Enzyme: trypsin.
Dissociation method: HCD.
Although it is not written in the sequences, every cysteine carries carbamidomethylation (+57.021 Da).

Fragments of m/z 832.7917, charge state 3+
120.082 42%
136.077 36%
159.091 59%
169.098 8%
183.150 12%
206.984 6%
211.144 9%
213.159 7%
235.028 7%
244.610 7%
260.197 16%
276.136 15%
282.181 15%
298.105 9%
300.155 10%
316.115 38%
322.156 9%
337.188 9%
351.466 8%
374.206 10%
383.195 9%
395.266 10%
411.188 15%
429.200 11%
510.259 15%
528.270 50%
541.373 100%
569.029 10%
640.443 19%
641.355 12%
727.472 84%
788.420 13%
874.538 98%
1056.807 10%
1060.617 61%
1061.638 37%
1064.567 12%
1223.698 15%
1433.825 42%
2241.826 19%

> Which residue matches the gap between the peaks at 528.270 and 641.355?
The distance between the peaks is 113.085, which fits the residue mass of leucine or isoleucine (L/I), 113.084.

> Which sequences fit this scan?
EADLVIFQFPLYWFSVPAILK, probability 99%

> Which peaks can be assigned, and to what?
mz,ion
120.082,immonium F
136.077,immonium Y
159.091,immonium W
169.098,int. PA
183.150,int. PL-CO
211.144,int. PL
213.159,int. LV
260.197,y2
276.136,int. FQ
282.181,int. PAI
298.105,b3-H2O
300.155,int. ADL
316.115,b3
374.206,int. PLY
395.266,int. PAIL
411.188,b4-H2O
429.200,b4
510.259,b5-H2O
528.270,b5
541.373,y5
640.443,y6
641.355,b6
727.472,y7
788.420,b7
874.538,y8
1060.617,y9
1223.698,y10
1433.825,y12

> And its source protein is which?
Ribosyldihydronicotinamide dehydrogenase [quinone] (NQO2, P16083), residues 94 to 114.